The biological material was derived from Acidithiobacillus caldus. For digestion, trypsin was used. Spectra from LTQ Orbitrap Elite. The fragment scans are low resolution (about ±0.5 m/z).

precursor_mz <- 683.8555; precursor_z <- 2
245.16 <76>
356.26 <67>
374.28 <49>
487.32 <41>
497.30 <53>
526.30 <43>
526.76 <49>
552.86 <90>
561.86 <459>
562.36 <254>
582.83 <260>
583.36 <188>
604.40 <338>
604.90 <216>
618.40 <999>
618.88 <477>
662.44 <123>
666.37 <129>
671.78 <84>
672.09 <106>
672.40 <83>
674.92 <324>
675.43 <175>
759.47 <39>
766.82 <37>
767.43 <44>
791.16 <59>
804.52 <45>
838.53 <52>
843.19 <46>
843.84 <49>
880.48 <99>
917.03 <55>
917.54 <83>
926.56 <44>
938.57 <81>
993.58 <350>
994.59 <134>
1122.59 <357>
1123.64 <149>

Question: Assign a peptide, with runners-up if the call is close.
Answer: APEMGGHSLIELL, probability 0.99

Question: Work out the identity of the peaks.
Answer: 245.16: y2+, 356.26: y3-H2O+, 374.28: y3+, 487.32: y4+, 497.30: b10++, 552.86: b11-H2O++, 561.86: b11++, 618.40: b12++, 662.44: b7-H2O+, 674.92: p-H2O++, 767.43: b8+, 880.48: b9+, 938.57: y9+, 993.58: b10+, 994.59: b10+ isotope, 1122.59: b11+, 1123.64: b11+ isotope